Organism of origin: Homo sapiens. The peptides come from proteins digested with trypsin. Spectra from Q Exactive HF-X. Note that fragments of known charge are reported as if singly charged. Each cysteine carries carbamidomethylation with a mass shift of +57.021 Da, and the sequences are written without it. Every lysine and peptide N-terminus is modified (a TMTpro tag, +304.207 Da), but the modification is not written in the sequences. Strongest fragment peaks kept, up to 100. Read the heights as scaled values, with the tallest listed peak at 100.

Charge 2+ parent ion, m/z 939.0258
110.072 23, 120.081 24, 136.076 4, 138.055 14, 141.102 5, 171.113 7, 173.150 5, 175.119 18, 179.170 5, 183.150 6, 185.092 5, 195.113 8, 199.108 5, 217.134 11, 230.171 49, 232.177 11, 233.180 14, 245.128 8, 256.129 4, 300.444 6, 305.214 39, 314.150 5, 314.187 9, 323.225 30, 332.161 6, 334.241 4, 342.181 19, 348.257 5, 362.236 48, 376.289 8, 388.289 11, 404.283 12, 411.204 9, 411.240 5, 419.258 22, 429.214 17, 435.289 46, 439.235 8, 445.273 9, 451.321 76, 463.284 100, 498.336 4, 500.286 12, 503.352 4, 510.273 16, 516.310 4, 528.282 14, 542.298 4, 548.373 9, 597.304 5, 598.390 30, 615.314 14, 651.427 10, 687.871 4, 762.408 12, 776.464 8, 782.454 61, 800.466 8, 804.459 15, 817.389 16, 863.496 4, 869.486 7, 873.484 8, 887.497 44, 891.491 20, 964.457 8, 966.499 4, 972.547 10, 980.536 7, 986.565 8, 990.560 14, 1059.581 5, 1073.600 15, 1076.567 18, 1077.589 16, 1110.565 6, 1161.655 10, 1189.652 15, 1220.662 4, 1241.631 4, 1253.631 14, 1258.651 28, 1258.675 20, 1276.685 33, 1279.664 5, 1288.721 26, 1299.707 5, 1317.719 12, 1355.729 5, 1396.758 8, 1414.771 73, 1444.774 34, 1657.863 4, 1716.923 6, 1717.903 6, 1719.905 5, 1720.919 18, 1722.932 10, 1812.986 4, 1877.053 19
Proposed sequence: GTPPFSVSW[+15.9949]FK, very likely, 90%
Elemental formula: C78[13C]14H135N15[15N]4O22 | Precursor error: -0.5 ppm | Bond coverage: 10 of 10 | Species: Homo sapiens | Precursor neutral mass: 1876.037 Da | Residues the ladder does not order: none
Annotated peaks: y1 (451.321), y2 (598.390), y3 (800.466), y4 (887.497), y5 (986.565), y6 (1073.600), y7 (1220.662), y8 (1317.719), y9 (1414.771), b1 (362.236), b2 (463.284), b5 (804.459), b6 (891.491), b7 (990.560), b8 (1077.589), b9 (1279.664), y3-H2O (782.454), y4-H2O (869.486), y8-H2O (1299.707), y9-H2O (1396.758), b2-H2O (445.273), b6-H2O (873.484), b7-H2O (972.547), b8-H2O (1059.581), a1 (334.241), a2 (435.289), a5 (776.464), a6 (863.496), precursor (1877.053), int TP-CO (171.113), int PP (195.113), int TP (199.108), int PF-CO (217.134), int PF (245.128), int PFS-H2O (314.150), int PFS (332.161), int PPF (342.181), int PPFS (429.214), int PPFSV (528.282), int PPFSVS (615.314), F immonium (120.081), tag ion (305.214)